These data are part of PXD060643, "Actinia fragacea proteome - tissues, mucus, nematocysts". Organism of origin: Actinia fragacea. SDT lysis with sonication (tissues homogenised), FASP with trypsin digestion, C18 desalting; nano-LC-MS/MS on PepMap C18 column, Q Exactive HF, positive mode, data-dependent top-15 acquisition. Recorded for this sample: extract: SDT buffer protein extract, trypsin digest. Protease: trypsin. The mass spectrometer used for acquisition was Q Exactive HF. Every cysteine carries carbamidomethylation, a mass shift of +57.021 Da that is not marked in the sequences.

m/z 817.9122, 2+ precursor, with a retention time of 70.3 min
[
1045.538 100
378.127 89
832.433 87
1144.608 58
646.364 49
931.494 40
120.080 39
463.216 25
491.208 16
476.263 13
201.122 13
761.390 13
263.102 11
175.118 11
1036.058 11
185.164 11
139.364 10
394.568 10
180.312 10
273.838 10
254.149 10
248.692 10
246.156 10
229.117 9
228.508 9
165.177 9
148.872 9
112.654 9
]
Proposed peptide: FDDIVNVADGIMVAR (0.99)
Modifications: none
Formula: C71H115N19O23S
Monoisotopic mass: 1633.8134 Da
Error: -2.2 ppm
Share of listed intensity explained: 83%
Protein match: Pyruvate kinase (LOC116300021, A0A6P8I9C5)
Location: 278-292
Measured neutral mass: 1633.810 Da
Order not shown by the fragments: F1-D2, G10-I11, M12-V13
Labelled peaks:
- 120.080: F immonium
- 175.118: y1
- 201.122: int. DI-CO
- 229.117: int. DI
- 246.156: y2
- 263.102: b2
- 378.127: b3
- 463.216: a4
- 476.263: y4
- 491.208: b4
- 646.364: y6
- 761.390: y7
- 832.433: y8
- 931.494: y9
- 1045.538: y10
- 1144.608: y11